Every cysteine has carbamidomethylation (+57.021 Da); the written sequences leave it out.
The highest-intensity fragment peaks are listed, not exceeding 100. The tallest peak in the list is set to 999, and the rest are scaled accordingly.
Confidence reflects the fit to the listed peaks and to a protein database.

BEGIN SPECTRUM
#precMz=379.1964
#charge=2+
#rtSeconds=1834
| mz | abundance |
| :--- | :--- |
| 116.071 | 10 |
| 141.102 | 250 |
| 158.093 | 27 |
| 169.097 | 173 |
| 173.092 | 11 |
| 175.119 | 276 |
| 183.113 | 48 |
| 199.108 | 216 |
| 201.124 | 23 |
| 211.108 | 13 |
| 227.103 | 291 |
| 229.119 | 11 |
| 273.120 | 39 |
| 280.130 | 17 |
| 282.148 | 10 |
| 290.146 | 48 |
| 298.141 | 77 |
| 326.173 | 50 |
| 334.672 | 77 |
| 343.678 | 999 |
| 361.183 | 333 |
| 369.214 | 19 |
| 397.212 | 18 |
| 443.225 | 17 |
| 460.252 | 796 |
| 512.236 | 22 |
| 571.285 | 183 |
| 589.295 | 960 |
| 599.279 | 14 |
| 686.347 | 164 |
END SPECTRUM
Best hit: APEVADR (0.99)
PTMs: none
Elemental formula: C31H52N10O12
Calculated monoisotopic mass: 756.3766 Da
Precursor error: +2.1 ppm
Matched intensity: 98%
Bond coverage: 6 of 6
Observed mass: 756.378 Da
Labelled peaks: {"a2+": 141.102, "y1-NH3+": 158.093, "b2+": 169.097, "y1+": 175.119, "int(PE-CO)": 199.108, "int(EV-CO)": 201.124, "int(EV-H2O)": 211.108, "int(PE)": 227.103, "int(EV)": 229.119, "y2-NH3+": 273.120, "b3-H2O+": 280.130, "y2+": 290.146, "b3+": 298.141, "int(PEV)": 326.173, "y6-H2O++": 334.672, "y6++": 343.678, "y3+": 361.183, "a4+": 369.214, "b4+": 397.212, "y4-NH3+": 443.225, "y4+": 460.252, "int(PEVAD)": 512.236, "y5-H2O+": 571.285, "y5+": 589.295, "y6+": 686.347}

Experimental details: The sample comes from Homo sapiens. Fragmentation type: HCD.